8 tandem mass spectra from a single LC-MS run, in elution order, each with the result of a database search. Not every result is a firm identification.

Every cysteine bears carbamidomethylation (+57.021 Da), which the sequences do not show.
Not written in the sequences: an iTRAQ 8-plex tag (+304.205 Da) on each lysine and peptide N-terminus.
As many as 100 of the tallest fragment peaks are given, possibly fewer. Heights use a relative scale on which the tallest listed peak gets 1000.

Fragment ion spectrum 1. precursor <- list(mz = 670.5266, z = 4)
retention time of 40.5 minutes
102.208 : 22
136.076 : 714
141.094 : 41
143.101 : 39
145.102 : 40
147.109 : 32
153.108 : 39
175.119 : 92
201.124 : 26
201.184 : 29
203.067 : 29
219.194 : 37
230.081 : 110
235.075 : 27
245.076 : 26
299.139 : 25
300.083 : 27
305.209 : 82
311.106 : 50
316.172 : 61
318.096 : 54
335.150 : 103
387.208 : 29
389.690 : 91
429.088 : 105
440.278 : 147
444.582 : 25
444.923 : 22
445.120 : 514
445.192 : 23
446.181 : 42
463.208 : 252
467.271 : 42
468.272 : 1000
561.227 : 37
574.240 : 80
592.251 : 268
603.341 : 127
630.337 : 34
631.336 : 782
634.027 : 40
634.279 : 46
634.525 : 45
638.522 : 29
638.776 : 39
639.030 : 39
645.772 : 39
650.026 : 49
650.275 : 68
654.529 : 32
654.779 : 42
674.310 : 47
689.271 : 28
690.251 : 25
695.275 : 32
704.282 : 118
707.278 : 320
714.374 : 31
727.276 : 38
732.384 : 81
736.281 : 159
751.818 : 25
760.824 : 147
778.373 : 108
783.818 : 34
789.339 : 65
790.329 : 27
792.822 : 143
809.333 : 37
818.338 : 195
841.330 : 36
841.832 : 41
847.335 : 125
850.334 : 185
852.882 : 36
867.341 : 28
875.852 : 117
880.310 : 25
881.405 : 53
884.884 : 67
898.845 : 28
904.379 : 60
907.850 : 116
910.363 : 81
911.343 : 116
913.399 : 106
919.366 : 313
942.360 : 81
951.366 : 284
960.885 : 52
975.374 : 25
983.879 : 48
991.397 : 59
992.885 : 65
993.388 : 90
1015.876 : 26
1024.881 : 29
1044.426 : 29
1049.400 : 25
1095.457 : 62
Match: YYM[Oxidation]SDDISRDSDGM[Oxidation]DEQCR (almost certain, 99%)
Formula: C99[13C]7H163N30[15N]O44S3
Bond coverage: 14 of 18
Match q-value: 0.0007
Order not shown by the fragments: S8-D12
Ions assigned:
imm. Y	136.08
y1	175.12
int(IS)	201.12
int(SD)	203.07
int(M[Oxidation]S)	235.08
int(DE)	245.08
int(SDD-H2O)	300.08
cleaved tag	305.21
int(YM[Oxidation])	311.11
int(SDD)	318.10
y2	335.15
a1	440.28
y3-H2O	445.19
y3-NH3	446.18
y3	463.21
b1	468.27
y4-H2O	574.24
y4	592.25
a2	603.34
b2	631.34
precursor-CH4SO⁴⁺	654.53
precursor-CH4SO⁴⁺ 13C	654.78
y5-H2O	689.27
y5-NH3	690.25
y12-CH4SO²⁺	704.28
y5	707.28
b3-CH4SO	714.37
y12-H2O²⁺	727.28
y12²⁺	736.28
y13-CH4SO²⁺	760.82
b3	778.37
y13-H2O²⁺	783.82
y13²⁺	792.82
y14-CH4SO²⁺	818.34
y14-H2O²⁺	841.33
y14-H2O²⁺ 13C	841.83
y7-CH4SO	847.34
y14²⁺	850.33
y15-CH4SO²⁺	875.85
b12²⁺	884.88
y15-H2O²⁺	898.85
y15²⁺	907.85
y7	911.34
b13²⁺	913.40
y16-CH4SO²⁺	919.37
y16-H2O²⁺	942.36
y16²⁺	951.37
y17-CH4SO²⁺	992.89
y17-CH4SO²⁺ 13C	993.39
y17-H2O²⁺	1015.88
y17²⁺	1024.88
b15²⁺	1044.43
y9-CH4SO	1049.40
b6	1095.46

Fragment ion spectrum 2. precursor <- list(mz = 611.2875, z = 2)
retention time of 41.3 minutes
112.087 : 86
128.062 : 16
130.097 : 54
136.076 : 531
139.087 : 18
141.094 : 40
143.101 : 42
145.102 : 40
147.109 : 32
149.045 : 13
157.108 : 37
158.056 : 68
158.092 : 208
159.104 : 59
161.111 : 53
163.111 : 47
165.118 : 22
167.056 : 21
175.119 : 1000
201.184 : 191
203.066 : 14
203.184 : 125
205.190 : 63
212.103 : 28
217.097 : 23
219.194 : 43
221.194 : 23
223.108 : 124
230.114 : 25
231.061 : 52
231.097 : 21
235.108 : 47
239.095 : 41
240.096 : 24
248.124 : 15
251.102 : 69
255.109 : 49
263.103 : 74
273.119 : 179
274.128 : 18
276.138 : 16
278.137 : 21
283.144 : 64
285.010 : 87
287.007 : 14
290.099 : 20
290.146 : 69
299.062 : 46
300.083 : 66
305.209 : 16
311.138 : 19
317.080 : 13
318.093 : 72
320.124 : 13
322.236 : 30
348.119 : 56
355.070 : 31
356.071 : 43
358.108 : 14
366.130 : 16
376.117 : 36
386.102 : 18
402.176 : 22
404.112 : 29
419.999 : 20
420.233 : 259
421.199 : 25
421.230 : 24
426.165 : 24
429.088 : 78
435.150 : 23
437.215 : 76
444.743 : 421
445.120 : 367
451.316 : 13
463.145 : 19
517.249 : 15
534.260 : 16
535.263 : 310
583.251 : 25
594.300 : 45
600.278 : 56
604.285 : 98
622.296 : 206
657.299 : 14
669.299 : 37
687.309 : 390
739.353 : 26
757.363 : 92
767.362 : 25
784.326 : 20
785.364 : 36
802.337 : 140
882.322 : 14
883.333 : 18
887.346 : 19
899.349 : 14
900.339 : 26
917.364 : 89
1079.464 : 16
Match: DDSYFDR (almost certain, 99%)
Formula: C46[13C]7H76N13[15N]O19
Bond coverage: 6 of 6
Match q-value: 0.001
Order not shown by the fragments: none
Ions assigned:
imm. R-NH3	112.09
imm. Y	136.08
y1-H2O	157.11
y1-NH3	158.09
y1	175.12
int(DS)	203.07
int(SY-CO)	223.11
int(FD-CO)	235.11
int(SY)	251.10
int(FD)	263.10
y2-NH3	273.12
y2-NH3 13C	274.13
int(YF-CO)	283.14
y2	290.15
cleaved tag	305.21
int(YF)	311.14
int(DSY-H2O)	348.12
int(DSY)	366.13
int(YFD)	426.17
y3	437.22
b2	535.26
y4-NH3	583.25
a3	594.30
y4	600.28
b3-H2O	604.29
b3	622.30
y5-H2O	669.30
y5	687.31
a4	757.36
y6-H2O	784.33
b4	785.36
y6	802.34

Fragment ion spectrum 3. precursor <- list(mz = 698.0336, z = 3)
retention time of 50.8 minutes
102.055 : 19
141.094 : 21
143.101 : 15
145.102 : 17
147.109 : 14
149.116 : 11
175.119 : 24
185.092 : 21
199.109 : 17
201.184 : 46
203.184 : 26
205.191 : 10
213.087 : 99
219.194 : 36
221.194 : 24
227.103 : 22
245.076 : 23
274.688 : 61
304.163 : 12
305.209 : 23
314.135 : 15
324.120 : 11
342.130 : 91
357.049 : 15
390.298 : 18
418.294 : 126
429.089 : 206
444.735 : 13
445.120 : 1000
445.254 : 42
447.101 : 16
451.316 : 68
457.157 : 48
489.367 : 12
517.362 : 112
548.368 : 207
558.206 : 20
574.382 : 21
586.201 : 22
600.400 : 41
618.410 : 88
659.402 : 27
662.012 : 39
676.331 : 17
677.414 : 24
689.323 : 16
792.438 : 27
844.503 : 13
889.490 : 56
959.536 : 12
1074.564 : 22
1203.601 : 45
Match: LVTPEDDEPDEPK (almost certain, 99%)
Formula: C77[13C]14H146N20[15N]2O33
Bond coverage: 12 of 12
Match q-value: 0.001
Order not shown by the fragments: none
Ions assigned:
imm. E	102.06
y2²⁺	274.69
cleaved tag	305.21
int(PED-H2O)	324.12
int(PED)	342.13
a1	390.30
b1	418.29
y5²⁺	445.25
y1	451.32
int(PEDD)	457.16
a2	489.37
b2	517.36
y2	548.37
int(PEDDE)	586.20
b3-H2O	600.40
b3	618.41
y3-H2O	659.40
y3	677.41
y9²⁺	689.32
y4	792.44
b5	844.50
y5	889.49
b6	959.54
b7	1074.56
b8	1203.60

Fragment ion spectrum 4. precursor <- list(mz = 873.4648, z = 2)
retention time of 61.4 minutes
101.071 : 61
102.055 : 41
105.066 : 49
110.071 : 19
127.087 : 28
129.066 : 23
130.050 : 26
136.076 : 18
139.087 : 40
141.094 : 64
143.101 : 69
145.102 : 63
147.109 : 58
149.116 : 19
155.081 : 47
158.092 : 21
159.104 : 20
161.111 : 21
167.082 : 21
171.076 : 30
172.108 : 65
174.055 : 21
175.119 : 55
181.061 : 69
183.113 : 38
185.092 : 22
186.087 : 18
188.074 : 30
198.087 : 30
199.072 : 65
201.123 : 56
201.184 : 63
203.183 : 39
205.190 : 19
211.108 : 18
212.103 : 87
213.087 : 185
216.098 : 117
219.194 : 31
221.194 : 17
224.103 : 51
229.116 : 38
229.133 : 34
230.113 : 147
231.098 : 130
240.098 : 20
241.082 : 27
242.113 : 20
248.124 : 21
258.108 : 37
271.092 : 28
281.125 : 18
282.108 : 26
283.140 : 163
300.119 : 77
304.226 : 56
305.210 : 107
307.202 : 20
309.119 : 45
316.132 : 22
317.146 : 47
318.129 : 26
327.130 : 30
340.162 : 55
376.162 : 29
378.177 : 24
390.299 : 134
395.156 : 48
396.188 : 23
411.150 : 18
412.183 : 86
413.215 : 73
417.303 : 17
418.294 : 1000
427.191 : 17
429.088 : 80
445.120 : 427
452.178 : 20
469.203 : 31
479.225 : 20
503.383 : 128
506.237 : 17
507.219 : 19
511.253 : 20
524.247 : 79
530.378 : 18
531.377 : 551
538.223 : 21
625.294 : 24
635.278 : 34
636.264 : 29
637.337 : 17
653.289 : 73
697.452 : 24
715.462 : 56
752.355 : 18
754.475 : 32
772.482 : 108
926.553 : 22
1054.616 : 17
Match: LLPSGPGQEVESQT (almost certain, 99%)
Formula: C68[13C]7H124N19[15N]O27
Bond coverage: 7 of 13
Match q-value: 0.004
Order not shown by the fragments: P3-S4, P6-G7, E9-S12, Q13-T14
Ions assigned:
imm. Q	101.07
y1-H2O	102.06
int(GPG)	212.10
int(PSG-H2O)	224.10
y2-H2O	230.11
y2-NH3	231.10
int(PSG)	242.11
y2	248.12
int(PGQ)	283.14
cleaved tag	305.21
y3-H2O	317.15
y3-NH3	318.13
int(GPGQ)	340.16
a1	390.30
int(PSGPG)	396.19
int(PGQE)	412.18
b1	418.29
a2	503.38
int(PGQEV)	511.25
int(PSGPGQ)	524.25
b2	531.38
b4-H2O	697.45
b4	715.46
b5-H2O	754.48
b5	772.48
b7	926.55
b8	1054.62

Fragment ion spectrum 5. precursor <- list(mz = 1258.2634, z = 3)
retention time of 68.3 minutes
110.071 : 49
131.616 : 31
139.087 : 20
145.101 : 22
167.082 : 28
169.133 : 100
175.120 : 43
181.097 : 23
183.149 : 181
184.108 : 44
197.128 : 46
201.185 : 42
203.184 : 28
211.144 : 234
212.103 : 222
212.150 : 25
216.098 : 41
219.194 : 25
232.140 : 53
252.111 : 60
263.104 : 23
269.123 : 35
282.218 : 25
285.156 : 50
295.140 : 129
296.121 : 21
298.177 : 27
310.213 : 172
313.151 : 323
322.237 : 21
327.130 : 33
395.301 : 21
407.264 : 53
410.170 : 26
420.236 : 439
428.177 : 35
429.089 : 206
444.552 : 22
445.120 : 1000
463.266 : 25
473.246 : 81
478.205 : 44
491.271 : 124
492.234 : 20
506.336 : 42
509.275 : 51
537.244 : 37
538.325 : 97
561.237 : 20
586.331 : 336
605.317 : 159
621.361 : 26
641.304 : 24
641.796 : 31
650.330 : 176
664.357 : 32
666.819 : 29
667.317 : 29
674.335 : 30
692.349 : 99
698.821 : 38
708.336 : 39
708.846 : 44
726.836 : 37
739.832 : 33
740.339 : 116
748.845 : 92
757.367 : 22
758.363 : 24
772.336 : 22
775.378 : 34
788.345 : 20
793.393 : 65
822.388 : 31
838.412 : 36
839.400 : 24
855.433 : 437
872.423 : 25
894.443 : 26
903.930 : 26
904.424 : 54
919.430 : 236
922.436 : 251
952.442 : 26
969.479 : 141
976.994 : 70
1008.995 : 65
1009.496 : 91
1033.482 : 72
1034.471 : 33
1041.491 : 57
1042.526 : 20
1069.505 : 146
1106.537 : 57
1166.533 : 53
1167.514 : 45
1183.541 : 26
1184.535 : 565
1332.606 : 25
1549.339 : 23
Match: DANSTEFDPNTPVPLVIDM[Oxidation]PEHNPGDLGGTM[Oxidation]R (almost certain, 99%)
Formula: C153[13C]7H250N43[15N]O57S2
Bond coverage: 17 of 31
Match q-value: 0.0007
Order not shown by the fragments: P9-D18, P20-H22, G25-D26, T30-M31
Ions assigned:
imm. H	110.07
y1	175.12
y3²⁺	212.10
int(GGT)	216.10
y5²⁺	269.12
int(PNT-H2O)	295.14
int(TPV)	298.18
int(VPL)	310.21
int(PNT)	313.15
int(DPN)	327.13
int(PVPL)	407.26
b1	420.24
int(DPNT)	428.18
a2	463.27
y5-CH4SO	473.25
int(PEHN)	478.21
b2	491.27
int(PVPLV)	506.34
int(PNTPV)	509.28
y5	537.24
int(PLVID)	538.33
y6-CH4SO	586.33
b3	605.32
y6	650.33
a4	664.36
y13-CH4SO²⁺	666.82
y13-CH4SO²⁺ 13C	667.32
b4-H2O	674.34
b4	692.35
y13²⁺	698.82
y14-CH4SO²⁺	740.34
y14²⁺	772.34
b5-H2O	775.38
b5	793.39
y8	822.39
y9-CH4SO	855.43
a6	894.44
b6-H2O	904.42
y9	919.43
b6	922.44
y10-CH4SO	969.48
y10	1033.48
y10 13C	1034.47
b7	1069.51
y11-CH4SO	1106.54
b8-H2O	1166.53
b8-NH3	1167.51
b8	1184.54

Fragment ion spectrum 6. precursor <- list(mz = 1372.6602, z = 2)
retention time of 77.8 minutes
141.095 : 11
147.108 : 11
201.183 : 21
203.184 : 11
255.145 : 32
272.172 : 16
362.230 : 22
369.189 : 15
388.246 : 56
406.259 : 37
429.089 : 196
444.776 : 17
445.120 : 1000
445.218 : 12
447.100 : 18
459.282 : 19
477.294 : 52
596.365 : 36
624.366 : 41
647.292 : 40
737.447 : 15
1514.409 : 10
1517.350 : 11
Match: TAFLAEDFNAEEINLDCTNPR (highly likely, 90%)
Formula: C111[13C]7H182N31[15N]O41S
Bond coverage: 6 of 20
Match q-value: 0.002
Order not shown by the fragments: A5-D16, C17-N19, P20-R21
Ions assigned:
y2-NH3	255.15
y2	272.17
y3-NH3	369.19
b1	406.26
b2-H2O	459.28
b2	477.29
a3	596.37
b3	624.37
y5	647.29
b4	737.45

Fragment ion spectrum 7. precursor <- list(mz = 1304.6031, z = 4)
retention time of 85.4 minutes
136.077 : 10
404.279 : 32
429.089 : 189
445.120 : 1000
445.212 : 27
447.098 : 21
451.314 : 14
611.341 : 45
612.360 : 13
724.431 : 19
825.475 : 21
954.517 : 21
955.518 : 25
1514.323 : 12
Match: VYGGCLCYGPPIENGFYYDM[Oxidation]YLEEGGVSSNDFSSLETLCK (about even, 60%) or something else (about even, 40%)
Ions assigned:
imm. Y	136.08
b1	404.28
y1	451.31
y2	611.34
y3	724.43
y4	825.48
b6	954.52

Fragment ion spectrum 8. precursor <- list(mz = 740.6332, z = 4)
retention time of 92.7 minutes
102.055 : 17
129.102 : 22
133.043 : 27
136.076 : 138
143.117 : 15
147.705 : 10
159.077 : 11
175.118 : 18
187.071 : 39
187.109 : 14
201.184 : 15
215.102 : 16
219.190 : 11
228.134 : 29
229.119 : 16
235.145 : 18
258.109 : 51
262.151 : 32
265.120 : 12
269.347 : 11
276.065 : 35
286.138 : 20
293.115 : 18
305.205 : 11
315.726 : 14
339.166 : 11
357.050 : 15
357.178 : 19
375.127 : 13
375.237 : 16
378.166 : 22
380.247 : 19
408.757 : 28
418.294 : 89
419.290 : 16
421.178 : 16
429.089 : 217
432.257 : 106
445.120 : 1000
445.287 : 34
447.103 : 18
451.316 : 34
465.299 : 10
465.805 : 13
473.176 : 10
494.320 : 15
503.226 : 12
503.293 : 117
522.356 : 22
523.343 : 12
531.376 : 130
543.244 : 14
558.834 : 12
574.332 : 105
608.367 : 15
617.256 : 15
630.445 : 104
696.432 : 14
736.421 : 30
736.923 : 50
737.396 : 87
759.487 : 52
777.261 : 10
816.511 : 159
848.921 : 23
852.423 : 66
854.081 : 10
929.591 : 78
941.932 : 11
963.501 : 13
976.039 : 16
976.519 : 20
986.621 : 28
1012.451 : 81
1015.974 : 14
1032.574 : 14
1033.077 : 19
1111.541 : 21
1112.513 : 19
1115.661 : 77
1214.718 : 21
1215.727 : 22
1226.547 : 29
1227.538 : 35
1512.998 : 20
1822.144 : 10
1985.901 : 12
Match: ILVEGIGEVQEYVDVCDYAAGLSR (almost certain, 99%)
Formula: C123[13C]7H207N32[15N]O43S
Bond coverage: 20 of 23
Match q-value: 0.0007
Order not shown by the fragments: Q10-V13
Ions assigned:
imm. E	102.06
imm. C(cam)	133.04
imm. Y	136.08
y1	175.12
int(GIG)	228.13
y2	262.15
int(VEG)	286.14
int(EVQ-H2O)	339.17
int(EVQ)	357.18
int(DVC)	375.13
y3	375.24
int(YVD)	378.17
b1	418.29
int(QEY)	421.18
y4	432.26
y5	503.29
b2	531.38
y6	574.33
b3	630.45
y7	737.40
b4	759.49
b5	816.51
y8	852.42
b6	929.59
b7	986.62
y9	1012.45
y18²⁺	1015.97
y10	1111.54
b8	1115.66
b9	1214.72
b9 13C	1215.73
y11	1226.55
y11 13C	1227.54

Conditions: Taxonomy: Rattus rattus. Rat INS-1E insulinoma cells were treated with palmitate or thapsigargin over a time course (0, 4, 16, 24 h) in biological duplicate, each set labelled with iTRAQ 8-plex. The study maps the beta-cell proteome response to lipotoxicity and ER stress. Enzymatic digestion was performed using trypsin. Instrument: LTQ Orbitrap Velos; fragmentation: HCD.